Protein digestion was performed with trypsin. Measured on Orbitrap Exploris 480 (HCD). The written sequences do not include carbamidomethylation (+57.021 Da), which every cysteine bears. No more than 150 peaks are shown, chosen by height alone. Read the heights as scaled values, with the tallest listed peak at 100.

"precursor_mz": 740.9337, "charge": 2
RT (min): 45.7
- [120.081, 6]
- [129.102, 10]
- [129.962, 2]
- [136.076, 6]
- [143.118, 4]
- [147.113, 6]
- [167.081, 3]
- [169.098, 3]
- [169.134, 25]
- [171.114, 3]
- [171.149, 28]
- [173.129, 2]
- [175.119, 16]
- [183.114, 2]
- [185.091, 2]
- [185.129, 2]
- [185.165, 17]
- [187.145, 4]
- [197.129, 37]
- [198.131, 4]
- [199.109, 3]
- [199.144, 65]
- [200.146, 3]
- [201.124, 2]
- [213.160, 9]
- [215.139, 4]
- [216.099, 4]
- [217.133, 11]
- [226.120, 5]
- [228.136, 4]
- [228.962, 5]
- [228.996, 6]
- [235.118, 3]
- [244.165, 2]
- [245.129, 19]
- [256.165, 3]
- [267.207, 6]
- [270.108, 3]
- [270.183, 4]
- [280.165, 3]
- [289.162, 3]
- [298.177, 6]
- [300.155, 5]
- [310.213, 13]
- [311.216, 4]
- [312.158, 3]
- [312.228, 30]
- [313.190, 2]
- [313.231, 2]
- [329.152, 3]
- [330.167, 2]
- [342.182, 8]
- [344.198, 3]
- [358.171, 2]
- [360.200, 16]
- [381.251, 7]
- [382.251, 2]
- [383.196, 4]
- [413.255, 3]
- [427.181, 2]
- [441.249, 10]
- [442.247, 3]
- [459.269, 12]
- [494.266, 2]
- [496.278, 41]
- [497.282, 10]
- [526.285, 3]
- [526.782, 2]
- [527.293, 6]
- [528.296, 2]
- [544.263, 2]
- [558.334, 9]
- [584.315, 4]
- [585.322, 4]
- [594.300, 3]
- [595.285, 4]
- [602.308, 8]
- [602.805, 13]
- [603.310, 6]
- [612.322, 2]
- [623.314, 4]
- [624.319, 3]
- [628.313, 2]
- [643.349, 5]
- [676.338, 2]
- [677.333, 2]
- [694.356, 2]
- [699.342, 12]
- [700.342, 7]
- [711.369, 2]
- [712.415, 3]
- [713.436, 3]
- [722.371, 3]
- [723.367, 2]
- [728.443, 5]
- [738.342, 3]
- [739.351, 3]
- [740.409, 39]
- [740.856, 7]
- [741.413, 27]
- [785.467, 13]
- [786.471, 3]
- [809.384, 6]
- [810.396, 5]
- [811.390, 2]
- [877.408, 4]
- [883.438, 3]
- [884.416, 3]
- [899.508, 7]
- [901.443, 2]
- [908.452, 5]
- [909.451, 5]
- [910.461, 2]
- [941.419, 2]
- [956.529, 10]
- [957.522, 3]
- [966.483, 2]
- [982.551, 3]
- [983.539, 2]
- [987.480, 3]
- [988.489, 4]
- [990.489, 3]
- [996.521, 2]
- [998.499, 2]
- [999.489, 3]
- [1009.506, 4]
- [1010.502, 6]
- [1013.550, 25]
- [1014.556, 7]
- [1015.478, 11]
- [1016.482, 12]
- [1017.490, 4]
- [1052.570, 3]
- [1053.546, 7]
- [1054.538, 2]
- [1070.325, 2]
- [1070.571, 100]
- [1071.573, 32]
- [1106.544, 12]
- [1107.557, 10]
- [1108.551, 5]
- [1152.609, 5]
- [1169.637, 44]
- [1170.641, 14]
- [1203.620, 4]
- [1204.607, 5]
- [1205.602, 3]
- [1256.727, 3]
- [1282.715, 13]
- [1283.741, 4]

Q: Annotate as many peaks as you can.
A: 143.118: internal GL-CO, 171.114: internal GL, 171.149: a2, 175.119: y1, 185.165: internal VI-CO, 199.144: b2, 200.146: b2 isotope, 213.160: internal VI, 228.136: internal GGL, 270.183: internal IVG, 289.162: y2, 312.228: b3, 313.231: b3 isotope, 360.200: y3, 459.269: y4, 558.334: y5, 585.322: y13++, 728.443: y7, 785.467: y8, 786.471: y8 isotope, 899.508: y9, 956.529: y10, 996.521: y11-NH3, 1013.550: y11, 1014.556: y11 isotope, 1053.546: y12-NH3, 1070.571: y12, 1071.573: y12 isotope, 1152.609: y13-NH3, 1169.637: y13, 1170.641: y13 isotope, 1282.715: y14

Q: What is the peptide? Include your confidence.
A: VVIVGGGNGGLVVANR [very strong, 99%]

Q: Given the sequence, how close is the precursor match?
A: Theoretical m/z 740.9334; mass error +0.5 ppm.

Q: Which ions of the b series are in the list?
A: b2 and b3.